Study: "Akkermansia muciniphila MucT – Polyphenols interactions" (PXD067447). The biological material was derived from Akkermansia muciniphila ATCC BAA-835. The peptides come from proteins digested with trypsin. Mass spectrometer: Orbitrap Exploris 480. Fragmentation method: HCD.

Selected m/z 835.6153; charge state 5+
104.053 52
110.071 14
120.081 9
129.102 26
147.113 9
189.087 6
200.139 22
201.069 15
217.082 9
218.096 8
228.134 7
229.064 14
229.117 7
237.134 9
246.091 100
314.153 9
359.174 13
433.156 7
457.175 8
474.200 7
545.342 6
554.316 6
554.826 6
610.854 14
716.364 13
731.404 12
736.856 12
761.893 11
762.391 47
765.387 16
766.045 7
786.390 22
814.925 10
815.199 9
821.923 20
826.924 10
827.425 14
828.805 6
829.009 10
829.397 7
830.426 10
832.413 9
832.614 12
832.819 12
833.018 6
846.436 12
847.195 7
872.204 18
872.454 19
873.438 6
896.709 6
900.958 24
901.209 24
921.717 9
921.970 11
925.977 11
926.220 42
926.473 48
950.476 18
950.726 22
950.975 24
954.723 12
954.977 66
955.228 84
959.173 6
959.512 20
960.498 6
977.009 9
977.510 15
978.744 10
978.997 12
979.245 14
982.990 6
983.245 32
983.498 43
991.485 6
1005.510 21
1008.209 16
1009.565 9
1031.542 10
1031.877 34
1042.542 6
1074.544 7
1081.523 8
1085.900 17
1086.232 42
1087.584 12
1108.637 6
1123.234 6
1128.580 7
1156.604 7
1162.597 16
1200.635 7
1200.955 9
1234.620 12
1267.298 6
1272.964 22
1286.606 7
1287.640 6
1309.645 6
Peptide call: MNIDTDTQYAFTRPIVSHMCEHINGVLKIDGEVGNKK
Chance of being right: 90%
Modifications: none; Elemental formula: C180H289N51O57S3; Calculated monoisotopic mass: 4173.0446 Da; Share of listed intensity explained: 29%; Taxon: Akkermansia muciniphila; Neutral mass: 4173.040 Da
Annotated peaks: 104.053 (imm M); 110.071 (imm H); 120.081 (imm F); 129.102 (y1-18); 147.113 (y1); 218.096 (a2); 229.064 (b2-17); 246.091 (b2); 359.174 (b3); 433.156 (internal DTDT); 457.175 (b4-17); 474.200 (b4); 545.342 (y5); 731.404 (y7); 829.397 (y8-17); 846.436 (y8); 959.512 (y9); 977.009 (y18^2+); 977.510 (y18^2+ M+1); 1031.542 (y28^3+); 1031.877 (y28^3+ M+1); 1042.542 (y19^2+); 1085.900 (y29^3+); 1086.232 (y29^3+ M+1); 1128.580 (y30^3+)